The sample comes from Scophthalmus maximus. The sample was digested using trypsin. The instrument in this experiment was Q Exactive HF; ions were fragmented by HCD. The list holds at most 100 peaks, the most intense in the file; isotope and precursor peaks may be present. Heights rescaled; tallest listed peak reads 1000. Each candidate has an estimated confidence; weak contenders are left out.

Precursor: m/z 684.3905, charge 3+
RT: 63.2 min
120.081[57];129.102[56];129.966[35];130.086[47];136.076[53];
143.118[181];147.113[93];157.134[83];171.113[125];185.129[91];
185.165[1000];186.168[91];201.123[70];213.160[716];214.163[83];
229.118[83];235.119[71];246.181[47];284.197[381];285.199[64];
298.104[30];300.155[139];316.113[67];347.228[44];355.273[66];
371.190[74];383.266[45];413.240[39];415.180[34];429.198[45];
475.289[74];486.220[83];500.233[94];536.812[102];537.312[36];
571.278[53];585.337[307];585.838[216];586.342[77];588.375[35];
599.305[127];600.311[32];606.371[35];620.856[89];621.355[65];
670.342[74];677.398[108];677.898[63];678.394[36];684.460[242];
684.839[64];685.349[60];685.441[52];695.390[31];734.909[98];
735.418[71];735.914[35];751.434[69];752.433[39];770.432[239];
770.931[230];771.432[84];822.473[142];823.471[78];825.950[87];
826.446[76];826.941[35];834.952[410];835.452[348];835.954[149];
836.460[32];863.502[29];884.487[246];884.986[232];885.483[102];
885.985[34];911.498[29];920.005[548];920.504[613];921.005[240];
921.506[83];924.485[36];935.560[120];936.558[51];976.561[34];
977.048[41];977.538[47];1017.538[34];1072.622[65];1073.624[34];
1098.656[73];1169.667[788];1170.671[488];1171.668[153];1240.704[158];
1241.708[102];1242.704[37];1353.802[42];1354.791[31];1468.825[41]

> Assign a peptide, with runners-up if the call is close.
VLAVEADLAPHLAYIGATVK - 99%

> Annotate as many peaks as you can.
y1-H2O: 129.102
y1-NH3: 130.086
Imm-Y: 136.076
internal AV-CO: 143.118
y1: 147.113
internal LA-CO: 157.134
internal AV: 171.113
internal LA: 185.129
a2: 185.165
a2 13C: 186.168
y4-NH3++: 201.123
b2: 213.160
b2 13C: 214.163
internal VE: 229.118
internal PH: 235.119
y2: 246.181
b3: 284.197
b3 13C: 285.199
internal EAD-H2O: 298.104
internal AVE: 300.155
internal EAD: 316.113
y3: 347.228
a4: 355.273
internal AVEA: 371.190
b4: 383.266
internal LAVE: 413.240
internal VEAD: 415.180
internal EADL: 429.198
y5: 475.289
y10++: 536.812
y10++ 13C: 537.312
y11++: 585.337
y11++ 13C: 585.838
y11++ 13C2: 586.342
y6: 588.375
y12++: 620.856
y12++ 13C: 621.355
y13++: 677.398
y13++ 13C: 677.898
y13++ 13C2: 678.394
internal PHLAYI: 695.390
y14++: 734.909
y7: 751.434
y7 13C: 752.433
y15++: 770.432
y15++ 13C: 770.931
y15++ 13C2: 771.432
y8: 822.473
y8 13C: 823.471
y16-H2O++: 825.950
y16-H2O++ 13C: 826.446
y16-H2O++ 13C2: 826.941
y16++: 834.952
y16++ 13C: 835.452
y16++ 13C2: 835.954
y16++ 13C3: 836.460
y17++: 884.487
y17++ 13C: 884.986
y17++ 13C2: 885.483
y17++ 13C3: 885.985
y18++: 920.005
y18++ 13C: 920.504
y18++ 13C2: 921.005
y18++ 13C3: 921.506
y9: 935.560
y9 13C: 936.558
y10: 1072.622
y10 13C: 1073.624
y11: 1169.667
y11 13C: 1170.671
y11 13C2: 1171.668
y12: 1240.704
y12 13C: 1241.708
y12 13C2: 1242.704
y13: 1353.802
y14: 1468.825

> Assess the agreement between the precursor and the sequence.
The calculated m/z is 684.3894, so the error is +1.7 ppm.

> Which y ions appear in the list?
y1, y2, y3, y5, y6, y7, y8, y9, y10, y11, y12, y13, y14, y15, y16, y17 and y18.